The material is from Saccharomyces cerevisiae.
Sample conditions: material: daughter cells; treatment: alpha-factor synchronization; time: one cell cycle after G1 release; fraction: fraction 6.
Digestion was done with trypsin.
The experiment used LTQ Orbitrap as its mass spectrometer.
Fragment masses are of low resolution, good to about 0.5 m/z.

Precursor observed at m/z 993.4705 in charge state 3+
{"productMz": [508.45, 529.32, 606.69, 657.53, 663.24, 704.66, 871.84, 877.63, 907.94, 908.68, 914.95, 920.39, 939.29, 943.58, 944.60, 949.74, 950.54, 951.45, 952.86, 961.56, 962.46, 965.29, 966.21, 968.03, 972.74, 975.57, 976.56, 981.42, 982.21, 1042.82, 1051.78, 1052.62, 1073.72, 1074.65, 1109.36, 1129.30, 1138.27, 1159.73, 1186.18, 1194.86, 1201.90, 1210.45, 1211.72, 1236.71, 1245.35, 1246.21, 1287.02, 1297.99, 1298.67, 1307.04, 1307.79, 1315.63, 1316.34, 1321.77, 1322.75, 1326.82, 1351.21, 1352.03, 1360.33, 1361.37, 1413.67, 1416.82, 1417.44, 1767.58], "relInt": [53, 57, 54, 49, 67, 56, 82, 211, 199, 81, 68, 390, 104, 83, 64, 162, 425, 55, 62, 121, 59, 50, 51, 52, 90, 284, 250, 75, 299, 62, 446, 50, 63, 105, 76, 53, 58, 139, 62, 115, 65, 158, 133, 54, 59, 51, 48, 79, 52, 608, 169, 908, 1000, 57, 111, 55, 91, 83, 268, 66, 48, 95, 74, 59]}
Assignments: [(704.66, "y6"), (961.56, "y8"), (1074.65, "y9"), (1211.72, "y10"), (1326.82, "y11"), (1413.67, "y12"), (950.54, "y17^2"), (1051.78, "y19^2"), (1109.36, "y20^2"), (1159.73, "y21^2"), (1210.45, "y22^2"), (1315.63, "y24^2"), (920.39, "y25^3"), (952.86, "b18^2"), (1073.72, "b20^2"), (1138.27, "b21^2"), (1194.86, "b22^2"), (1245.35, "b23^2"), (1360.33, "b25^2"), (1416.82, "b26^2"), (943.58, "y8-H2O"), (1351.21, "b25-H2O^2"), (877.63, "b8 or y24^3"), (1307.04, "y24-H2O^2 or y24-NH3^2"), (944.60, "y8-H2O isotope"), (962.46, "y8 isotope")]
Best match: YGKPNTTDSNTNSNASDHIQELTTELK (secure)
Modified residues: none
Chemical formula: C123H196N36O50
Intensity explained: 53%
Bonds covered: 18 of 26
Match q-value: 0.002
Source protein: E3 ubiquitin-protein ligase BRE1 (BRE1, Q07457)
Position in protein: 118-144
Order taken from the database: Y1-G2, P4-N5, S9-N10, T11-A15, T24-E25